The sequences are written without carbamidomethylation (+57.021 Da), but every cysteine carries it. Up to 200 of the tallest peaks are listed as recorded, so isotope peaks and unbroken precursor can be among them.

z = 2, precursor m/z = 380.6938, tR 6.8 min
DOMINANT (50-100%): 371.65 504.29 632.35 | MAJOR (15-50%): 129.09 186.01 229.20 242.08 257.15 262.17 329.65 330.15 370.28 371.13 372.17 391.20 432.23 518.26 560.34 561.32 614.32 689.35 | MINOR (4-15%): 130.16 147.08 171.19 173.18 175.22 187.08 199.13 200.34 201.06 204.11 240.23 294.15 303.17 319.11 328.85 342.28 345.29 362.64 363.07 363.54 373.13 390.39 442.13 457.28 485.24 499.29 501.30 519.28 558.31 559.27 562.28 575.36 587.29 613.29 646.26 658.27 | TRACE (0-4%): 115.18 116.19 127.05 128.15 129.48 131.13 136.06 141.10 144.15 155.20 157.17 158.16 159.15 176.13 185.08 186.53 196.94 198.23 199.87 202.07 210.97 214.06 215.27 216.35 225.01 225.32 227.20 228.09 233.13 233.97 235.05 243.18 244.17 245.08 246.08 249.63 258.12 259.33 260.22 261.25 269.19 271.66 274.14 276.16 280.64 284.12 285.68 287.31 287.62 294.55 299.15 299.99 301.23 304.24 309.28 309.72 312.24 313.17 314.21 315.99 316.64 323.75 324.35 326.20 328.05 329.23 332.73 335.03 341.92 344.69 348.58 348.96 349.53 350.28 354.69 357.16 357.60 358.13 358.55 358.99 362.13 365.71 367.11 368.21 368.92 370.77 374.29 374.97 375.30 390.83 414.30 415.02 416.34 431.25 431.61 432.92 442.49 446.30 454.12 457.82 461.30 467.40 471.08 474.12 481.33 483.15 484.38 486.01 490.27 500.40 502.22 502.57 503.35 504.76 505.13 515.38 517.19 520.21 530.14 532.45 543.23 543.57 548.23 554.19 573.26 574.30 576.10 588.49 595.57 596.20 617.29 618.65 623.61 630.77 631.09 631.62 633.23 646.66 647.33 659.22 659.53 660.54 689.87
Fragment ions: 147.08 is y1 +K, 262.17 is y2 +D, 391.20 is y3 +E, 504.29 is y4 +L, 575.36 is y5 +A, 632.35 is y6 +G, 689.35 is y7 +G, 345.29 is y7(2+), 129.09 is b2 +AG, 186.01 is b3 +G, 257.15 is b4 +A, 370.28 is b5 +L, 499.29 is b6 +E, 614.32 is b7 +D, 558.31 is y5-NH3, 229.20 is a4, 371.65 is p-H2O(2+), 500.40 is b6 iso1, 633.23 is y6 iso1
Plausible peptides: {"AGGALEDK": "99%"}
Modified residues: none
Formula: C31H53N9O13
Monoisotopic mass: 759.3763 Da
Cleavages seen: 7 of 7
Measured neutral mass: 759.373 Da

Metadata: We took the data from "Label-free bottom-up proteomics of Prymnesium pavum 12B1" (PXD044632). Organism(s): Prymnesium parvum. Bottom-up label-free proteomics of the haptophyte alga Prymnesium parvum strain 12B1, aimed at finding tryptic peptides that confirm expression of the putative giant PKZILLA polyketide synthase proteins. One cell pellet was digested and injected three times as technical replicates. Experimental condition: strain: 12B1; material: lyophilized cell pellet; extract: tryptic peptides (urea/SDS lysate). Protein cleavage by trypsin. These are CID spectra acquired on Orbitrap Fusion. Expect fragment mass errors of up to 0.5 m/z.